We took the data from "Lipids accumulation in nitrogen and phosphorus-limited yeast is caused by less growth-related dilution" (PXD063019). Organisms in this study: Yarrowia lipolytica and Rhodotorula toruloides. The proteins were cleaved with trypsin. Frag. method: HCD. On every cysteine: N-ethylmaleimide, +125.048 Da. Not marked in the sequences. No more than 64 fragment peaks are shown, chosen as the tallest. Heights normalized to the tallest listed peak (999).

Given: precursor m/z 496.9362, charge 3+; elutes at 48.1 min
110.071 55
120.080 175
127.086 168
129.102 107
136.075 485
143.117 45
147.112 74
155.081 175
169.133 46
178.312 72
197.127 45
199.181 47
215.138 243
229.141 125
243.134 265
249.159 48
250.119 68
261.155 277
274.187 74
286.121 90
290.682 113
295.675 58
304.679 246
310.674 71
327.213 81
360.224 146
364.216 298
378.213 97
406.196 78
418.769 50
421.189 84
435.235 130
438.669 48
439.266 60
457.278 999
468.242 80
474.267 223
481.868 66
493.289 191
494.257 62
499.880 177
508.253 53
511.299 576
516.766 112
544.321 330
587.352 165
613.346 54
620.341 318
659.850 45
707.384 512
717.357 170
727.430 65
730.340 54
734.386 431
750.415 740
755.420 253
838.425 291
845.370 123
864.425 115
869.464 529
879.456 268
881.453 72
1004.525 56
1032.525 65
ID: GLRPSPFNYPVGGK (99%)
Mods: none
Formula: C69H105N19O18
Share of listed intensity explained: 59%
Precursor neutral mass: 1487.787 Da
Fragment annotation:
110.071 55 ?
120.080 175 imm. F
127.086 168 ?
129.102 107 y1-H2O
136.075 485 imm. Y
143.117 45 a2
147.112 74 y1
155.081 175 ?
169.133 46 int(PV-CO)
178.312 72 ?
197.127 45 int(PV)
199.181 47 ?
215.138 243 ?
229.141 125 y5^2+
243.134 265 ?
249.159 48 ?
250.119 68 ?
261.155 277 y3
274.187 74 ?
286.121 90 ?
290.682 113 ?
295.675 58 b6-H2O^2+
304.679 246 b6^2+
310.674 71 y6^2+
327.213 81 b3
360.224 146 y4
364.216 298 ?
378.213 97 b7^2+
406.196 78 ?
418.769 50 ?
421.189 84 ?
435.235 130 b8^2+
438.669 48 ?
439.266 60 ?
457.278 999 y5
468.242 80 ?
474.267 223 ?
481.868 66 ?
493.289 191 b5-H2O
494.257 62 ?
499.880 177 ?
508.253 53 b9-NH3^2+
511.299 576 b5
516.766 112 b9^2+
544.321 330 ?
587.352 165 ?
613.346 54 ?
620.341 318 y6
659.850 45 y12^2+
707.384 512 y13-H2O^2+
717.357 170 y7-NH3
727.430 65 a7
730.340 54 ?
734.386 431 y7
750.415 740 ?
755.420 253 b7
838.425 291 ?
845.370 123 ?
864.425 115 y8-NH3
869.464 529 b8
879.456 268 ?
881.453 72 y8
1004.525 56 a9
1032.525 65 b9